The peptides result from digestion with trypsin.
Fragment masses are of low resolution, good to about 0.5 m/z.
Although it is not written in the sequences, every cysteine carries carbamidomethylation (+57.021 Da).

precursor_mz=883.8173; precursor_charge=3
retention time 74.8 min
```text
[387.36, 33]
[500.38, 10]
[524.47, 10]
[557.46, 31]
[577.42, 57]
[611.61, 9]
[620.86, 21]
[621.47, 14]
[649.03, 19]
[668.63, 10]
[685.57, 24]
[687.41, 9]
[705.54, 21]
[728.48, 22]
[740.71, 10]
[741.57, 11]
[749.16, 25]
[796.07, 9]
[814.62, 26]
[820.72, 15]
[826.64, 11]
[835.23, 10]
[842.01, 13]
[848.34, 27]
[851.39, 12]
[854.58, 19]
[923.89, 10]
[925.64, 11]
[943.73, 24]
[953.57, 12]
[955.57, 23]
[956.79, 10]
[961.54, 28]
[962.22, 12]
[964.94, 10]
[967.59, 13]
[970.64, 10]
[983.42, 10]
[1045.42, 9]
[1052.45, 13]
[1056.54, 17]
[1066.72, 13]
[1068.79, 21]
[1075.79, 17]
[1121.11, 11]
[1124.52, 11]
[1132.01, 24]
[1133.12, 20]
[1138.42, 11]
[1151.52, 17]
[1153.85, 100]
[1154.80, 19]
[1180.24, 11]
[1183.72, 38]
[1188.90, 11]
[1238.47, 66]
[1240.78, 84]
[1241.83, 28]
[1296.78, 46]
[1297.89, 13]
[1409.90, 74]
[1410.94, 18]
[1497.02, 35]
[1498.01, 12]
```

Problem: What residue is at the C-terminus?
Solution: Arginine, written R.

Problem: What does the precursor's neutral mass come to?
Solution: The m/z less the proton mass (1.00728), all multiplied by 3, is 2648.430 Da.

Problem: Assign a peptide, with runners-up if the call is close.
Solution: EAAIEDVGGLLDLISPLEEQGILVR
Confidence in the match: near certain, 99%

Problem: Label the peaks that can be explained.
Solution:
| m/z | ion |
|---|---|
| 387.36 | y3 |
| 500.38 | y4 |
| 557.46 | y5 |
| 577.42 | y10 2+ |
| 649.03 | b13 2+ |
| 668.63 | y12-H2O 2+ or y6-NH3 |
| 685.57 | y6 |
| 705.54 | b14 2+ |
| 728.48 | b7 |
| 749.16 | b15 2+ |
| 814.62 | y7 |
| 848.34 | y15 2+ |
| 925.64 | y8-H2O |
| 943.73 | y8 |
| 955.57 | b10 |
| 961.54 | y18 2+ |
| 983.42 | b19 2+ |
| 1066.72 | b21-H2O 2+ |
| 1068.79 | y20 2+ or b11 |
| 1075.79 | b21 2+ |
| 1153.85 | y10 |
| 1154.80 | y10 isotope |
| 1183.72 | b12 |
| 1188.90 | b23 2+ |
| 1238.47 | b24 2+ |
| 1240.78 | y11 |
| 1241.83 | y11 isotope |
| 1296.78 | b13 |
| 1297.89 | b13 isotope |
| 1409.90 | b14 |
| 1410.94 | b14 isotope |
| 1497.02 | b15 |
| 1498.01 | b15 isotope |

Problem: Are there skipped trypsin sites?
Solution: No.

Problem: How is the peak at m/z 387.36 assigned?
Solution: m/z 387.36 corresponds to y3, i.e. the last 3 residues (LVR), charge 1+.

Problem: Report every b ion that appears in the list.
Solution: b7, b10, b12, b13, b14, b15, b19, b21, b23 and b24.

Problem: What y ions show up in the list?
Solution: y3, y4, y5, y6, y7, y8, y10, y11, y15 and y18.